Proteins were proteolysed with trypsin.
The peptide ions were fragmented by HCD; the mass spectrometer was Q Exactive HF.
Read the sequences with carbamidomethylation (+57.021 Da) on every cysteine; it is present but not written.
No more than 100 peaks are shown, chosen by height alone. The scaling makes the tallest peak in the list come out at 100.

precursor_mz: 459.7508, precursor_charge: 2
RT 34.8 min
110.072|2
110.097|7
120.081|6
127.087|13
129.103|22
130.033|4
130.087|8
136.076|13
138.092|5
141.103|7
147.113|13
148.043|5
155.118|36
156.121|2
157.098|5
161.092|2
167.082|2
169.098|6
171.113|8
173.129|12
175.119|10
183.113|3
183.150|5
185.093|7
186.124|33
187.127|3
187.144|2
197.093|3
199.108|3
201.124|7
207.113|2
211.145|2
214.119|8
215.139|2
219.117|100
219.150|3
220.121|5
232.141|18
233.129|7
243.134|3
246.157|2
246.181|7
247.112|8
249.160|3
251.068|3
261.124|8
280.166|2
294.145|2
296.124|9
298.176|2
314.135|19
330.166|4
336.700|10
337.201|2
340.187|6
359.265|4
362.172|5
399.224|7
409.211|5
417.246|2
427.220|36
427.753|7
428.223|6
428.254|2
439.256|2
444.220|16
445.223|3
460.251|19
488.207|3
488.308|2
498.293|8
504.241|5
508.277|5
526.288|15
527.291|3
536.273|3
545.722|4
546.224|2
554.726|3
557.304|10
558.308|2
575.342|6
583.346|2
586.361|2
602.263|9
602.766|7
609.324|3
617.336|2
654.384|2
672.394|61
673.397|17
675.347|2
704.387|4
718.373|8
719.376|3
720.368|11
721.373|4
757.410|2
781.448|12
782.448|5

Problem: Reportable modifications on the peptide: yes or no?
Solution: Reportable modification: yes; oxidation on M1.

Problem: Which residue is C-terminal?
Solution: K (lysine).

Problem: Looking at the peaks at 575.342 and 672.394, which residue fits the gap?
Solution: The peaks are 97.052 apart, matching proline (P) with residue mass 97.053.

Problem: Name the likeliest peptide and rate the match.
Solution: M(+15.99)VPSELVK, very strong, 99%

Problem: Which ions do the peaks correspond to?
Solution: 129.103 y1-H2O; 130.087 y1-NH3; 147.113 y1; 183.113 b2-CH4SO; 219.117 a2; 220.121 a2 isotope; 246.181 y2; 247.112 b2; 280.166 b3-CH4SO; 296.124 internal PSE-H2O; 314.135 internal PSE; 330.166 internal SEL; 336.700 y6++; 337.201 y6++ isotope; 359.265 y3; 427.220 internal PSEL; 427.753 p-CH4SO++; 428.223 internal PSEL isotope; 428.254 p-CH4SO++ isotope; 488.308 y4; 526.288 internal PSELV; 527.291 internal PSELV isotope; 575.342 y5; 609.324 b6-CH4SO; 654.384 y6-H2O; 672.394 y6; 673.397 y6 isotope

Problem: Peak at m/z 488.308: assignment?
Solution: What appears at m/z 488.308 is y4, namely the last 4 residues (ELVK), charge 1+.

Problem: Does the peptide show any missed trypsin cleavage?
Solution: Zero.

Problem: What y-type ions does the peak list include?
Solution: y1, y2, y3, y4, y5 and y6.

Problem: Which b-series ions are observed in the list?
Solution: b2.